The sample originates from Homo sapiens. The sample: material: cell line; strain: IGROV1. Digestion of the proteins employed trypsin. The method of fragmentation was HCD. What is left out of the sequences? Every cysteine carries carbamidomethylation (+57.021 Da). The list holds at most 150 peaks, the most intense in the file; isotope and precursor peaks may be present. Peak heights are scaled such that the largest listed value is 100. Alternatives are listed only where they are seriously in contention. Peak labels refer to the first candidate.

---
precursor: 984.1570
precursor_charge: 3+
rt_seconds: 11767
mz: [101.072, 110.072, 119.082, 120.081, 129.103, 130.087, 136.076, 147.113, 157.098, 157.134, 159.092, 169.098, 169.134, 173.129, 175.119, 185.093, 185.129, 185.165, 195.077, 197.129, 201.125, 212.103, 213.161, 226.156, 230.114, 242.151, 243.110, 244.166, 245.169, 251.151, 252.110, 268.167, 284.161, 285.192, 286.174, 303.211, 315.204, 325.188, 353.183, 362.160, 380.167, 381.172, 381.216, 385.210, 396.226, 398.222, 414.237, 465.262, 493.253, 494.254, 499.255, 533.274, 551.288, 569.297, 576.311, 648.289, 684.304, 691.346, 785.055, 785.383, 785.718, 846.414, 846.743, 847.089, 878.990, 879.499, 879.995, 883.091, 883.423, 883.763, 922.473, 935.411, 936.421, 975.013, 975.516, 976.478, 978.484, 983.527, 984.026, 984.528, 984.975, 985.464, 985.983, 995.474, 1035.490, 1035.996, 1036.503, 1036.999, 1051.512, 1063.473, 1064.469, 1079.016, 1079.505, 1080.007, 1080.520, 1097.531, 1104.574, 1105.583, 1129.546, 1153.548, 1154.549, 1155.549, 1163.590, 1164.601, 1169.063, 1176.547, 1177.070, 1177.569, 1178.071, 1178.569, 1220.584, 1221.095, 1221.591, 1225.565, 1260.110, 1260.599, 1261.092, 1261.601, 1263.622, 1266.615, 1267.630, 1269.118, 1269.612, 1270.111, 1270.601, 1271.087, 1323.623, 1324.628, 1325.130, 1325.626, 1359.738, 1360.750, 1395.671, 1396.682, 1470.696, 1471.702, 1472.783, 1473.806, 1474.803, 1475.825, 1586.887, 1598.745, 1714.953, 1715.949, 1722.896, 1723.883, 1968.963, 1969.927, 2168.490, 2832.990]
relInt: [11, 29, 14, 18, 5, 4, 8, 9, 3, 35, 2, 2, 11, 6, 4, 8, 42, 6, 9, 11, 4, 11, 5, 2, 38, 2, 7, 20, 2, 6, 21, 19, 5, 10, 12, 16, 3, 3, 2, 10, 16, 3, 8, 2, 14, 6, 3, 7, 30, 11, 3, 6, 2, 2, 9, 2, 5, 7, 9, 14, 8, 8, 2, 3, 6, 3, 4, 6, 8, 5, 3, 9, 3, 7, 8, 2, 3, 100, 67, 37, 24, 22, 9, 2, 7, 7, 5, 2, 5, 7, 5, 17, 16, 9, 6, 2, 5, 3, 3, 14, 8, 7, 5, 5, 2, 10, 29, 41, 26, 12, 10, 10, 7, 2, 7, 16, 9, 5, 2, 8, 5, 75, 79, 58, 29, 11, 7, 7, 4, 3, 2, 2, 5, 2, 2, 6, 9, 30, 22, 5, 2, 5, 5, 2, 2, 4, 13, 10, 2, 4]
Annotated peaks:
- 147.113: y1
- 303.211: y2
- 576.311: y5
- 691.346: y6
- 935.411: y8
- 1063.473: y9
- 1176.547: y10
- 1323.623: y11
- 1470.696: y12
- 1598.745: y13
- 1968.963: y17
- 1035.490: y18^2+
- 1079.016: y19^2+
- 1177.070: y21^2+
- 1220.584: y22^2+
- 1269.118: y23^2+
- 185.129: b2
- 286.174: b3
- 414.237: b4
- 129.103: y1-H2O
- 130.087: y1-NH3
- 1260.110: y23-H2O^2+
- 1260.599: y23-NH3^2+
- 1324.628: y24-NH3^2+
- 268.167: b3-H2O
- 396.226: b4-H2O
- 157.134: a2
- 978.484: parent-NH3^3+
- 157.098: internal-PS-CO
- 169.134: internal-PV-CO
- 185.093: internal-PS
- 197.129: internal-PV
- 212.103: internal-TQ-H2O
- 230.114: internal-TQ
- 242.151: internal-LQ
- 284.161: internal-SPV
- 381.216: internal-PSPV
- 385.210: internal-PVST
- 499.255: internal-PSSVQ
- 569.297: internal-PSPVST
- 101.072: imm(Q)
- 120.081: imm(F)
- 936.421: y8 iso1
- 1035.996: y18^2+ iso1
- 1036.503: y18^2+ iso2
- 1036.999: y18^2+ iso3
- 1064.469: y9 iso1
- 1177.569: y21^2+ iso1
- 1178.071: y21^2+ iso2
- 1178.569: y21^2+ iso3
- 1221.095: y22^2+ iso1
- 1221.591: y22^2+ iso2
- 1261.092: y23-NH3^2+ iso1
- 1261.601: y23-NH3^2+ iso2
- 1269.612: y23^2+ iso1
- 1270.111: y23^2+ iso2
- 1325.130: y24-NH3^2+ iso1
- 1325.626: y24-NH3^2+ iso2
Suggested sequence: ALTQPSPVSTPSSVQFFLQEDDSADRK - firm
Calculated mass: 2949.4356 Da
Precursor error: +4.6 ppm
Bond coverage: 18 of 26
Taxon: Homo sapiens
Measured neutral mass: 2949.449 Da
Residues the ladder does not order: A1-L2, P7-V8, P11-V14, E20-D21, S23-D25